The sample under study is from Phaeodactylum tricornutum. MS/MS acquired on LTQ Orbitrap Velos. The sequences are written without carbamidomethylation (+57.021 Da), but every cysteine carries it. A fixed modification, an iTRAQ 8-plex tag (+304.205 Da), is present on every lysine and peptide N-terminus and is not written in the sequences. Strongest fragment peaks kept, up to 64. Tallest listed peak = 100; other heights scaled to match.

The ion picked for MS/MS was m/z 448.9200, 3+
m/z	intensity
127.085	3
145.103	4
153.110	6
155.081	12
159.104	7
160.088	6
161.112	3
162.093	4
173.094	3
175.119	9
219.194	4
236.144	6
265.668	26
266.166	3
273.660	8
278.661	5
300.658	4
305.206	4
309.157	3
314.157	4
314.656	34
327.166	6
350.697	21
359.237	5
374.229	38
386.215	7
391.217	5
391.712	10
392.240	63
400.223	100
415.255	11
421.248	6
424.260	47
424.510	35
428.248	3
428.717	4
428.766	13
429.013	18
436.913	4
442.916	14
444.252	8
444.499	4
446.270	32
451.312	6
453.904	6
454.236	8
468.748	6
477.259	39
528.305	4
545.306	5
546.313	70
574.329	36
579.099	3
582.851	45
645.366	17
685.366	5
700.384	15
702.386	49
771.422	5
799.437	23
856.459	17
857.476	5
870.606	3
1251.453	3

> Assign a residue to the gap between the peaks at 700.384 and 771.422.
The gap comes to 71.038. The residue that fits is alanine (A), residue mass 71.037.

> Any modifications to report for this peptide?
Nope.

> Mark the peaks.
y1 +R 175.119, y3 +AL 359.237, y4 +S 446.270, y5 +Q 574.329, y6 +A 645.366, y7 +G 702.386, y8 +P 799.437, y8²⁺ 400.223, y9 +G 856.459, y10²⁺ +P 477.259, b1 +S 392.240, b3 +PG 546.313, b5 +PG 700.384, b6 +A 771.422, y5-H2O²⁺ 278.661, y7-NH3 685.366, y8-H2O²⁺ 391.217, y8-NH3²⁺ 391.712, y10-NH3²⁺ 468.748, b3-H2O 528.305, precursor-H2O³⁺ 442.916, internal-PG-CO 127.085, internal-PG 155.081, internal-PGPG 309.157, cleaved tag 305.206, y9+i 857.476

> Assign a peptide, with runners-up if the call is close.
SPGPGAQSALR
Confidence: 99%
Could also be: none in contention